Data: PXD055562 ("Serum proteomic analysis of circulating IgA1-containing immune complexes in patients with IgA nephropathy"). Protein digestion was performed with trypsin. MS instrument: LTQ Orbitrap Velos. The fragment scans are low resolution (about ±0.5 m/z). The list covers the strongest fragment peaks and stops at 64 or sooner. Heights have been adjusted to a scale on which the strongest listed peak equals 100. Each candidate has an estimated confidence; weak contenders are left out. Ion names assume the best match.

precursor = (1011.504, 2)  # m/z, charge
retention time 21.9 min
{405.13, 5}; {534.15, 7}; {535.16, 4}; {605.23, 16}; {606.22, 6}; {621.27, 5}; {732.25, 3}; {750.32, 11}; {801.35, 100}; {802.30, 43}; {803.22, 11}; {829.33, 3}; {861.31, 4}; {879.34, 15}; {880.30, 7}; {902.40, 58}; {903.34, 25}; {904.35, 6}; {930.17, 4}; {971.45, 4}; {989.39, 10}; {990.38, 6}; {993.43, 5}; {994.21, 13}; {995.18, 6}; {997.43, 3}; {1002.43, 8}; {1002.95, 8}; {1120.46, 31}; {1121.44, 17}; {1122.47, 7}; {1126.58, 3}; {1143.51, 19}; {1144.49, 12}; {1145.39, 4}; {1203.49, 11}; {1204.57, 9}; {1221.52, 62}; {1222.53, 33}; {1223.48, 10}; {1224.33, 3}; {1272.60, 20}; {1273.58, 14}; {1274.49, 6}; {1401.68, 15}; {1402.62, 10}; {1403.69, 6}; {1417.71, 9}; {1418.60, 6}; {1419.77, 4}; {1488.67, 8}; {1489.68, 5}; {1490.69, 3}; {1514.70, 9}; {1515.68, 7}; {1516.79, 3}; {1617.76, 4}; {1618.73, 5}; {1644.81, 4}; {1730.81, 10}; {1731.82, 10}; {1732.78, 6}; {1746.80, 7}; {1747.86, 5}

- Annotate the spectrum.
  405.13 y3; 534.15 y4; 605.23 y5; 801.35 y7; 902.40 y8; 1143.51 y10; 1272.60 y11; 1401.68 y12; 1514.70 y13; 1730.81 y15; 621.27 b5; 750.32 b6; 879.34 b7; 1120.46 b9; 1221.52 b10; 1417.71 b12; 1488.67 b13; 1617.76 b14; 1746.80 b15; 997.43 y9-H2O; 1126.58 y10-NH3; 732.25 b6-H2O; 861.31 b7-H2O; 989.39 b8-H2O; 1203.49 b10-H2O; 1002.43 p-H2O++; 606.22 y5 isotope; 802.30 y7 isotope; 880.30 b7 isotope; 903.34 y8 isotope; 1121.44 b9 isotope; 1144.49 y10 isotope; 1204.57 b10-H2O isotope; 1222.53 b10 isotope; 1273.58 y11 isotope; 1402.62 y12 isotope; 1418.60 b12 isotope; 1489.68 b13 isotope; 1515.68 y13 isotope; 1731.82 y15 isotope; 1747.86 b15 isotope

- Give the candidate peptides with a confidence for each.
  YKSELEEQLTPVAEETR
Estimated probability: 0.99
Other contenders: -

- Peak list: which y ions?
  y3, y4, y5, y7, y8, y10, y11, y12, y13 and y15.

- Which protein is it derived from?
  Apolipoprotein E (APOE, P02649), residues 92 to 108.

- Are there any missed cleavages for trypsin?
  1 skipped, after K2.

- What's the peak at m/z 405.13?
  The peak at m/z 405.13 is the ion y3, which here means the last 3 residues (ETR), charge 1+.